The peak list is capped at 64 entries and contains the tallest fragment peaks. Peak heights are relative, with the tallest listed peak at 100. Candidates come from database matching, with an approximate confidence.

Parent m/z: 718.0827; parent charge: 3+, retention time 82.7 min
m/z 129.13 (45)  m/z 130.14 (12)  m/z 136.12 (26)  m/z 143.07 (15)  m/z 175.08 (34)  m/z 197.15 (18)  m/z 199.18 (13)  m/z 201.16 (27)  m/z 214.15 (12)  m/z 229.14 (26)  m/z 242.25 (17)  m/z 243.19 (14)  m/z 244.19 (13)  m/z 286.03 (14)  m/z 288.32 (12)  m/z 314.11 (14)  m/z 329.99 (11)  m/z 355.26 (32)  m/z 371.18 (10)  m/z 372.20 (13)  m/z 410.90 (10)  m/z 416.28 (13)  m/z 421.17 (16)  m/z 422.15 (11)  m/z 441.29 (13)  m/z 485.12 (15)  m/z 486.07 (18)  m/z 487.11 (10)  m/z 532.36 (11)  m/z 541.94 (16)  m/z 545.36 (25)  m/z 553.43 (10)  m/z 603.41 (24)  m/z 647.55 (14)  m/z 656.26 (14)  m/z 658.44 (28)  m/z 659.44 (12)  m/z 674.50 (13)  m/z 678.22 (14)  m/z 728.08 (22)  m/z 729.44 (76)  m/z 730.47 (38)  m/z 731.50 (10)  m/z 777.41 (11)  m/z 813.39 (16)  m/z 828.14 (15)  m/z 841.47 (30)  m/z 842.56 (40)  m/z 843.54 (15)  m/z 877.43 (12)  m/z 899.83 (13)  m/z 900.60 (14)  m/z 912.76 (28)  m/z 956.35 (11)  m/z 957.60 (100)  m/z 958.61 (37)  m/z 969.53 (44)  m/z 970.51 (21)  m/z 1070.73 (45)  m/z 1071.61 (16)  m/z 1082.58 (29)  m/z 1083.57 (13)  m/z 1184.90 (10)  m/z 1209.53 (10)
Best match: KLIGGQEDQLIDIALEIKR (0.99)
Modified residues: none | Chemical formula: C95H166N26O30 | Calculated mass: 2151.2263 Da | From protein: 4-hydroxy-2-oxovalerate aldolase 2 (bphI-2, A0R4S6) | Order not shown by the fragments: K1-L2, G4-D8, I17-K18
Peak assignments:
175.08  y1
214.15  a2
242.25  b2
355.26  b3
416.28  y3
441.29  a5
485.12  b9^2
541.94  b10^2
545.36  y4
656.26  b12^2 or y11^2
658.44  y5
659.44  y5 13C
729.44  y6
730.47  y6 13C
841.47  b8
842.56  y7
843.54  y7 13C
899.83  y16^2
956.35  y17^2
957.60  y8
958.61  y8 13C
969.53  b9
970.51  b9 13C
1070.73  y9
1071.61  y9 13C
1082.58  b10
1083.57  b10 13C

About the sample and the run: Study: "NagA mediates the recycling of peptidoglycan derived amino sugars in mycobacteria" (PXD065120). This sample is of Mycolicibacterium smegmatis origin. Recorded for this sample: material: whole cells; medium: Middlebrook 7H9; time: mid-exponential phase (OD600 0.8); genotype: nagA deletion mutant. The protein sample was treated with trypsin for digestion. MS instrument: Orbitrap Fusion. Fragment m/z values are accurate only to about 0.5.